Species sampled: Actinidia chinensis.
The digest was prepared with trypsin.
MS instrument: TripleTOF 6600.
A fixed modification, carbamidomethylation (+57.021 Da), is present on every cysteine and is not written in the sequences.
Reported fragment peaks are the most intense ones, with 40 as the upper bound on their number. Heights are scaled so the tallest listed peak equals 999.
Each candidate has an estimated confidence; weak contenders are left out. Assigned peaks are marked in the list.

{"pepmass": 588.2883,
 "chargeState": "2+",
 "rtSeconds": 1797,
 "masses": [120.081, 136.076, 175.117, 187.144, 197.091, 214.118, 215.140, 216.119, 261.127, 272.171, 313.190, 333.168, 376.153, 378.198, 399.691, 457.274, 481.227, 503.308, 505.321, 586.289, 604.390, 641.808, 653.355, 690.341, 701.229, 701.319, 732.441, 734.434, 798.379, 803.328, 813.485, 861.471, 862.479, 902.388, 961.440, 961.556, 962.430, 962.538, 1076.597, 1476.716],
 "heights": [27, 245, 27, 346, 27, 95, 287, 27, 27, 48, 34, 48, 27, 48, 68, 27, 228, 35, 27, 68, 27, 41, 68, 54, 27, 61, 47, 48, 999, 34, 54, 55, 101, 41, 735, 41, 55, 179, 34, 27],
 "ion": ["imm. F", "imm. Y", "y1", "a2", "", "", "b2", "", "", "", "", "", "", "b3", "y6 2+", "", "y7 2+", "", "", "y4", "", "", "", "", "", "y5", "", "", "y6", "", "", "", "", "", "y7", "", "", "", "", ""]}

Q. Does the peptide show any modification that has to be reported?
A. Negative.

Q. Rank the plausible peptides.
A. TIYPDTFYR, almost certain

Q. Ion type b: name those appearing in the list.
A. b2 and b3.